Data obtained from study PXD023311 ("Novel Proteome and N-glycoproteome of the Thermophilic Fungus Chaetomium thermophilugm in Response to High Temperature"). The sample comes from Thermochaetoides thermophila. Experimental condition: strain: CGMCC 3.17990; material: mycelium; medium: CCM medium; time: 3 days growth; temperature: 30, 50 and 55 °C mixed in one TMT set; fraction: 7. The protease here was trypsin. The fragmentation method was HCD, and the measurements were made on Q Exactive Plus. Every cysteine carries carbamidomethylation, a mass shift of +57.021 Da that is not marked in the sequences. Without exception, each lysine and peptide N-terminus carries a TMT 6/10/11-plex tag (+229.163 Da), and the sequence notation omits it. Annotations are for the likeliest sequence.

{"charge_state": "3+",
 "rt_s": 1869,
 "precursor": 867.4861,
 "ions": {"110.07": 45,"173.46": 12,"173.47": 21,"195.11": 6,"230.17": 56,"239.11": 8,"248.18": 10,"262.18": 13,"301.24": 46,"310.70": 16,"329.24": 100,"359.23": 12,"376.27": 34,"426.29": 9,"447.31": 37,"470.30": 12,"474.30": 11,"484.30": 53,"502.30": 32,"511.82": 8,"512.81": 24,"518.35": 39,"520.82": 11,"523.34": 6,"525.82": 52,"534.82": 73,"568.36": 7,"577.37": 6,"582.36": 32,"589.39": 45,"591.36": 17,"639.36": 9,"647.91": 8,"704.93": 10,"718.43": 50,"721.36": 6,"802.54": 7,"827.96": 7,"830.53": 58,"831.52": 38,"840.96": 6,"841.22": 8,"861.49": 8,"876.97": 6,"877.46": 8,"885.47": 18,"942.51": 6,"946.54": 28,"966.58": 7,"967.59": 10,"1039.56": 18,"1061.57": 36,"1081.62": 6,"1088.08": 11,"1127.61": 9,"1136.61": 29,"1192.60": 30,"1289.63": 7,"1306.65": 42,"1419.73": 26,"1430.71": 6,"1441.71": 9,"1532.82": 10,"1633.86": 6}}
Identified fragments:
376.27 → y(1) +K
447.31 → y(2) +A
518.35 → y(3) +A
589.39 → y(4) +A
718.43 → y(5) +E
831.52 → y(6) +I
946.54 → y(7) +D
1061.57 → y(8) +D
1192.60 → y(9) +M
1306.65 → y(10) +N
1419.73 → y(11) +L
1532.82 → y(12) +L
1633.86 → y(13) +T
942.51 → y(15)^2 +LH
1039.56 → y(17)^2 +PP
1088.08 → y(18)^2 +P
1136.61 → y(19)^2 +P
329.24 → b(1) +V
426.29 → b(2) +P
523.34 → b(3) +P
830.53 → b(6) +PPL
967.59 → b(7) +H
484.30 → b(7)^2
534.82 → b(8)^2 +T
591.36 → b(9)^2 +L
647.91 → b(10)^2 +L
704.93 → b(11)^2 +N
827.96 → b(13)^2 +MD
885.47 → b(14)^2 +D
1289.63 → y(10)-NH3
1127.61 → y(19)-H2O^2
525.82 → b(8)-H2O^2
582.36 → b(9)-H2O^2
301.24 → a(1)
802.54 → a(6)
861.49 → prec-H2O^3
195.11 → internal PP
239.11 → internal HT
502.30 → internal PPPPL
639.36 → internal PPPPLH
110.07 → imm H
230.17 → cleaved tag
What it could be: {"VPPPPLHTLLNMDDIEAAAK": "99%"}
Precursor mass error: -3.3 ppm
Intensity explained: 84%
From protein: L-lactate dehydrogenase (cytochrome) (CTHT_0003700, G0RZP5)
Protein positions: 130-149
Organism: Chaetomium thermophilum
Stretches of unproven order: none